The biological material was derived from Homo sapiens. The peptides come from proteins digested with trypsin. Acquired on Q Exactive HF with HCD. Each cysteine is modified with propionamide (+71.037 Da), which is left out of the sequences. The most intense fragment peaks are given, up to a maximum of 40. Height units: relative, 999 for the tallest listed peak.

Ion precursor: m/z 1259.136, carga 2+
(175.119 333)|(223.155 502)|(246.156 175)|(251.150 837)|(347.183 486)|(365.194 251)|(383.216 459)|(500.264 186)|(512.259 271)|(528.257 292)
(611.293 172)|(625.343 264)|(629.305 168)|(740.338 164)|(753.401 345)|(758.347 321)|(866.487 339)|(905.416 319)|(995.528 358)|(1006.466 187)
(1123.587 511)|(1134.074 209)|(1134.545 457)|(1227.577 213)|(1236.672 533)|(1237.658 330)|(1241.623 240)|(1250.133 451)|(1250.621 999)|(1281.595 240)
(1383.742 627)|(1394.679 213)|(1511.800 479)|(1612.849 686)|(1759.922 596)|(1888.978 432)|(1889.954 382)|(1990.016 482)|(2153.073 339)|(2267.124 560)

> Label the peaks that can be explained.
175.119 y1+, 223.155 a2+, 246.156 y2+, 251.150 b2+, 347.183 b3-H2O+, 365.194 b3+, 383.216 y3+, 500.264 a4+, 512.259 y4+, 528.257 b4+, 611.293 b5-H2O+, 625.343 y5+, 629.305 b5+, 740.338 b6-H2O+, 753.401 y6+, 758.347 b6+, 866.487 y7+, 905.416 b7+, 995.528 y8+, 1006.466 b8+, 1123.587 y9+, 1236.672 y10+, 1250.133 parent-H2O++, 1250.621 parent-NH3++, 1281.595 b10+, 1383.742 y11+, 1394.679 b11+, 1511.800 y12+, 1612.849 y13+, 1759.922 y14+, 1990.016 y16+, 2153.073 y17+, 2267.124 y18+

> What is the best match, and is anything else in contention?
1. HLNYTEFTQFLQELQLEHAR, probability 0.99